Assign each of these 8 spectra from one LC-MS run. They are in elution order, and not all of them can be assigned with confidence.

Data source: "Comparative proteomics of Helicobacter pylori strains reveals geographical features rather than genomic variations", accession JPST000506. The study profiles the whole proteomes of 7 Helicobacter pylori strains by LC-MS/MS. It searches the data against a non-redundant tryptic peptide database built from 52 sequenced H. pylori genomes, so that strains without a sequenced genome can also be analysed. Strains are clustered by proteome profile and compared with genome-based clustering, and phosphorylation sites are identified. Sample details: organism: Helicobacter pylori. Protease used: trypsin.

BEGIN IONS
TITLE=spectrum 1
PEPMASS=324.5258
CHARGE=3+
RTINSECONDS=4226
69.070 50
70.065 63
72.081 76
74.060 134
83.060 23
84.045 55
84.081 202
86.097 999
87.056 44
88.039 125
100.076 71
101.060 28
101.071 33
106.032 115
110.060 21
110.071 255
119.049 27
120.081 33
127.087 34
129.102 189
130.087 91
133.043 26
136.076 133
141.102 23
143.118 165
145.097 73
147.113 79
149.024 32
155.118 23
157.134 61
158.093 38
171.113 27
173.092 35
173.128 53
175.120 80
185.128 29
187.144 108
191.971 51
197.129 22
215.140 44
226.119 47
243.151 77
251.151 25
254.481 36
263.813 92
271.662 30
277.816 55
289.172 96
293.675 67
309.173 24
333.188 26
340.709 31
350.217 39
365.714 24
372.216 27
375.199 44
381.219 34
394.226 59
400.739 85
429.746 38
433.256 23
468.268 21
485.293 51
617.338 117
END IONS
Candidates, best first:
  IAGIGK(cam)GGNK - 70%
Matched peaks: y1^2+ 74.060; immonium K-NH3 84.081; immonium L/I 86.097; immonium N 87.056; y1-H2O 129.102; y1-NH3 130.087; y1 147.113; a2 157.134; b2 185.128; y6^2+ 309.173; y7^2+ 365.714; y4 375.199; y8^2+ 394.226; y9^2+ 429.746; y6 617.338

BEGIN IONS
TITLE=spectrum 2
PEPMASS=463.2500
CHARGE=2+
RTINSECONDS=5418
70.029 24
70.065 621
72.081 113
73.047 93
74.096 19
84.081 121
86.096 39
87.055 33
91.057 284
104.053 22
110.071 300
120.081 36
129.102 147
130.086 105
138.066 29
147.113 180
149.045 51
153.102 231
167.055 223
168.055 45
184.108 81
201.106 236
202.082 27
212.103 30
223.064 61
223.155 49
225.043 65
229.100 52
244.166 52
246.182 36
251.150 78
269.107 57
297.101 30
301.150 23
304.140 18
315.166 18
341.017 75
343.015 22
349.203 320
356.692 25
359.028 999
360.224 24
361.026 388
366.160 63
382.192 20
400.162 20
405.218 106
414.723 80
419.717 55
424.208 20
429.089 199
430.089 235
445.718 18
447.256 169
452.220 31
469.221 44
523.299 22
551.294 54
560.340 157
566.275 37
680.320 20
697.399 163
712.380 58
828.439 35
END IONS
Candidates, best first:
  PMHISNVK - 99%
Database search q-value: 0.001; Protein match: Large ribosomal subunit protein uL24 (rplX, P56049); Species: Helicobacter pylori
Matched peaks: immonium P 70.065; immonium V 72.081; immonium K-NH3 84.081; immonium L/I 86.096; immonium N 87.055; immonium M 104.053; immonium H 110.071; y1-H2O 129.102; y1-NH3 130.086; y1 147.113; a2 201.106; b2 229.100; y2 246.182; internal SNV 301.150; internal ISN 315.166; y6^2+ 349.203; y3 360.224; b3 366.160; internal MHI 382.192; y7^2+ 414.723; y4 447.256; internal MHIS 469.221; y5 560.340; b5 566.275; b6 680.320; y6 697.399; y7 828.439

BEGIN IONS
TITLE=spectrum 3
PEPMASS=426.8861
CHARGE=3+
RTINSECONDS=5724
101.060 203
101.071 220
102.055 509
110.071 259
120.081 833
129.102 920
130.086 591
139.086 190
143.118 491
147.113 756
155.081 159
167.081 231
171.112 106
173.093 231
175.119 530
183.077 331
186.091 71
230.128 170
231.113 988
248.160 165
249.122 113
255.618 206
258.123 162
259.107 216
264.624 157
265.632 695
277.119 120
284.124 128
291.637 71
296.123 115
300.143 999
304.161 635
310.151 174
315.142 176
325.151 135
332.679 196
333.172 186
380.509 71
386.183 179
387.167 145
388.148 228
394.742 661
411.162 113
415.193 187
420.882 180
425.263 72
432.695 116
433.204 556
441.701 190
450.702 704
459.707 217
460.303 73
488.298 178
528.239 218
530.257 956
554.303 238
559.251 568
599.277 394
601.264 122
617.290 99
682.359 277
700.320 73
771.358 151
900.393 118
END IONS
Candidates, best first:
  ESH(cam)VHGVDITK - 45%
  ESHVH(cam)GVDITK - 5%
  E(cam)SHVHGVDITK - 5%
  (cam)-ESHVHGVDITK - 5%
Localization is not certain.
Matched peaks, taking the likeliest candidate: a1 102.055; immonium H 110.071; y1-H2O 129.102; y1-NH3 130.086; y1 147.113; y4-NH3^2+ 230.128; y2 248.160; b4^2+ 255.618; b5-H2O^2+ 315.142; b3 411.162; precursor-H2O^3+ 420.882; b8-H2O^2+ 450.702; b8^2+ 459.707; b8-H2O 900.393

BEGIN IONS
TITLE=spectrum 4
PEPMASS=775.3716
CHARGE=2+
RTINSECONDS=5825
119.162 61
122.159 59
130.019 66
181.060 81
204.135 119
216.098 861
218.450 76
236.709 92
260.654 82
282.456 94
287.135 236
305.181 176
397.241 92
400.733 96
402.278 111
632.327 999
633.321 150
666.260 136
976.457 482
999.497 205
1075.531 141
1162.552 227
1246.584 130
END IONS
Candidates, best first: not identified

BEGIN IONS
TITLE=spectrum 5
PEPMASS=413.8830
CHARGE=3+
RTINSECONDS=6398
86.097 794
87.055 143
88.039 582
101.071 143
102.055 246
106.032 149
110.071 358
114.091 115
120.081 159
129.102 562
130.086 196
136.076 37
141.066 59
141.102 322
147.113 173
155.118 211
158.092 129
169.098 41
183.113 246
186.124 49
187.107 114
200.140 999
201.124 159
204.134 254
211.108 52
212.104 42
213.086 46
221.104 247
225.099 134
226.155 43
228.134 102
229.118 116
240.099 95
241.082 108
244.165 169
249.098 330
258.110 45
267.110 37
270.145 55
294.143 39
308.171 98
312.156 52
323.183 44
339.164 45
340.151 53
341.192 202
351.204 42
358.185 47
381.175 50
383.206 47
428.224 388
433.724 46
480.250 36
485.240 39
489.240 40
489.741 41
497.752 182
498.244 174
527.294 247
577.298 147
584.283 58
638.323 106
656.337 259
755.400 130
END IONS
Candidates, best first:
  NIQEVEVSH(cam)K - 70%
Matched peaks: immonium L/I 86.097; a1 87.055; immonium Q 101.071; immonium E 102.055; immonium H 110.071; y1-H2O 129.102; y1-NH3 130.086; y1 147.113; internal VS-H2O 169.098; internal VS 187.107; a2 200.140; internal EV-CO 201.124; b2-NH3 211.108; b2 228.134; internal EV 229.118; internal QE-H2O 240.099; internal QE 258.110; y2-H2O 323.183; b3-NH3 339.164; y2 341.192; y3 428.224; y7-H2O^2+ 433.724; b4 485.240; y8-H2O^2+ 497.752; y8-NH3^2+ 498.244; y4 527.294; y5-H2O 638.323; y5 656.337; y6 755.400

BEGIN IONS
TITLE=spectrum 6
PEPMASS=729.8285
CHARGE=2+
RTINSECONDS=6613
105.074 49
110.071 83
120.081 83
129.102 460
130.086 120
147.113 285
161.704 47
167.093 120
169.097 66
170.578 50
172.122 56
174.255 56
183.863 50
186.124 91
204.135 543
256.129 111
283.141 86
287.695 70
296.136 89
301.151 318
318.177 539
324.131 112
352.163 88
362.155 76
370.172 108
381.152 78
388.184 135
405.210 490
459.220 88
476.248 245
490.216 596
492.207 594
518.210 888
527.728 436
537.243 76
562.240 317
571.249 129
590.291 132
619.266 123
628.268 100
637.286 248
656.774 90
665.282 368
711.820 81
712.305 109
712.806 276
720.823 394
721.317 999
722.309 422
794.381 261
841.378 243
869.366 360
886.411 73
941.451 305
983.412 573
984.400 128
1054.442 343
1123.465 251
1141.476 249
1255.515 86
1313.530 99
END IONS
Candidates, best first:
  (cam)-HEGHFGFNASNGK - 65%
  H(cam)EGHFGFNASNGK - 5%
Localization is not certain.
Matched peaks, taking the likeliest candidate: immonium H 110.071; immonium F 120.081; y1-H2O 129.102; y1-NH3 130.086; y1 147.113; a1 167.093; y2-H2O 186.124; y2 204.135; a2 296.136; y3-NH3 301.151; y3 318.177; b2 324.131; internal FGF 352.163; b3 381.152; y4-NH3 388.184; y4 405.210; y5-NH3 459.220; y5 476.248; a4 490.216; b8^2+ 492.207; b4 518.210; b9^2+ 527.728; b10-H2O^2+ 562.240; b10^2+ 571.249; y6 590.291; b11-H2O^2+ 619.266; b11^2+ 628.268; a5 637.286; b12^2+ 656.774; b5 665.282; precursor-H2O^2+ 720.823; precursor-NH3^2+ 721.317; b6 722.309; y8 794.381; a7 841.378; b7 869.366; y9 941.451; b8 983.412; b9 1054.442; b10-H2O 1123.465; b10 1141.476; b11 1255.515

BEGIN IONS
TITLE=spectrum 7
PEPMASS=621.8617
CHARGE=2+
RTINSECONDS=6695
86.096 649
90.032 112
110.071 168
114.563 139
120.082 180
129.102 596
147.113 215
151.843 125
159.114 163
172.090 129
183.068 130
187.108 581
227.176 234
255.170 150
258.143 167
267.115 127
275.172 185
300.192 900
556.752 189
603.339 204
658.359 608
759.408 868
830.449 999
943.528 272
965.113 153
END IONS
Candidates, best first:
  SVIIATGGSPK(cam)R - 35%
Matched peaks: immonium L/I 86.096; a2 159.114; b2 187.108; internal II 227.176; b3 300.192; y6 658.359; y7 759.408; y8 830.449; y9 943.528

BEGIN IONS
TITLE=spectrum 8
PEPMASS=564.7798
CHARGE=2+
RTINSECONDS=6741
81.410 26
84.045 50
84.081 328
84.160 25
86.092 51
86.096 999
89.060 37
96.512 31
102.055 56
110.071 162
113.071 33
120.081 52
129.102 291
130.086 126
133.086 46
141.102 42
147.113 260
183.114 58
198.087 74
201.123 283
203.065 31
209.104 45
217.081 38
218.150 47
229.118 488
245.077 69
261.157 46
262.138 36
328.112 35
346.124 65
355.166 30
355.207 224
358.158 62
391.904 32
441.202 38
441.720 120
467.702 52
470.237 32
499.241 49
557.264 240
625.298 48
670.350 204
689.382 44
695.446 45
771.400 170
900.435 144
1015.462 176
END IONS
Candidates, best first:
  LN(deam)ETLSDHAK - 99%
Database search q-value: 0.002
Matched peaks: immonium E-H2O 84.045; immonium K-NH3 84.081; immonium L/I 86.096; immonium E 102.055; immonium H 110.071; y1-H2O 129.102; y1-NH3 130.086; y1 147.113; a2 201.123; internal SD 203.065; internal HA 209.104; internal N(deam)E-CO 217.081; y2 218.150; b2 229.118; internal N(deam)E 245.077; internal N(deam)ET-H2O 328.112; internal N(deam)ET 346.124; y3 355.207; b3 358.158; b4-H2O 441.202; y8-H2O^2+ 441.720; y4 470.237; y9-H2O^2+ 499.241; y5 557.264; y6 670.350; y7 771.400; y8 900.435; y9 1015.462